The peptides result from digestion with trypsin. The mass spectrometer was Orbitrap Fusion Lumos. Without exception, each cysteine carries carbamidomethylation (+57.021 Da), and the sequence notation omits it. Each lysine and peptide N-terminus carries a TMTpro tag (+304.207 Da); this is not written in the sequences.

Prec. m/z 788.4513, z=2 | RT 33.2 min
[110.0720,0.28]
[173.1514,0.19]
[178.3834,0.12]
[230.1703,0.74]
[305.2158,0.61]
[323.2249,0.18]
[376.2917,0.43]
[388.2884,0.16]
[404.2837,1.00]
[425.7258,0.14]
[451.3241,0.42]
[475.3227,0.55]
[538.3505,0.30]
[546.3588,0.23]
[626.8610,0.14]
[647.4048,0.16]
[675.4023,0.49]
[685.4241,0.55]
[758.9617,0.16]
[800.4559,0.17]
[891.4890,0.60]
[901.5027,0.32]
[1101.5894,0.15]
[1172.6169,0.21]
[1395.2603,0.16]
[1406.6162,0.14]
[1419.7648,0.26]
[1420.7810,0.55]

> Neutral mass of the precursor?
The m/z less the proton mass (1.00728), all multiplied by 2, is 1574.888 Da.

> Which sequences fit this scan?
VAAETDFSK
Reliability: 99%

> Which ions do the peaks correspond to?
305.22 [whole tag], 376.29 [a1], 404.28 [b1], 451.32 [y1], 475.32 [b2], 538.35 [y2], 546.36 [b3], 647.40 [a4], 675.40 [b4], 685.42 [y3], 800.46 [y4], 891.49 [b6], 901.50 [y5], 1101.59 [y7], 1172.62 [y8]

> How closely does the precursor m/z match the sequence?
The error is +5.0 ppm relative to the theoretical m/z of 788.4473.

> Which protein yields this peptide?
SRC kinase signaling inhibitor 1 (Srcin1, Q9QWI6), residues 915 to 923.

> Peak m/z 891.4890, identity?
The ion at m/z 891.4890 is b6, corresponding to the first 6 residues (VAAETD), charge 1+.